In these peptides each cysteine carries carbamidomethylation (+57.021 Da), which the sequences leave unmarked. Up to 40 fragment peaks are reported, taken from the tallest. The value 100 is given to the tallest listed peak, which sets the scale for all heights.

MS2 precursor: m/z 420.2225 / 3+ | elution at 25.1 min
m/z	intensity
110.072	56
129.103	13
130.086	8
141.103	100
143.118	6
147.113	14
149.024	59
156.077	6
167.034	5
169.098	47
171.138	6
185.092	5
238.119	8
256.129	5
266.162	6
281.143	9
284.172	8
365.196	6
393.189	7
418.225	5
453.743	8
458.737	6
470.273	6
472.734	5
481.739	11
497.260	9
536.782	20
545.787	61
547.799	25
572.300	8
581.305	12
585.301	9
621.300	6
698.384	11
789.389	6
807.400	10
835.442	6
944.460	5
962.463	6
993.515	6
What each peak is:
ion	m/z
y1 +K	147.113
y2 +H	284.172
y4 +SV	470.273
y5 +D	585.301
y6 +L	698.384
y7 +H	835.442
y7²⁺	418.225
y8²⁺ +A	453.743
y9 +S	993.515
y9²⁺	497.260
y10²⁺ +P	545.787
y11²⁺ +A	581.305
b2 +PA	169.098
b6²⁺	281.143
b8 +LD	789.389
y1-H2O	129.103
y1-NH3	130.086
y2-H2O	266.162
y10-H2O²⁺	536.782
y11-H2O²⁺	572.300
a2	141.103
int PS	185.092
int APS-H2O	238.119
int APS	256.129
int PSAH	393.189
int PSAHLD	621.300
immonium H	110.072
Match: PAPSAHLDSVHK (prob. 99%)
Modified residues: none; Formula: C55H87N17O17; Monoisotopic mass: 1257.6466 Da; Mass error: -0.7 ppm; Bonds covered: 10 of 11; Source protein: Rho family-interacting cell polarization regulator 1 (RIPOR1, Q6ZS17); Residues: 525-536; Measured neutral mass: 1257.646 Da

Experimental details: The sample was obtained from Homo sapiens. Fragmentation technique: HCD.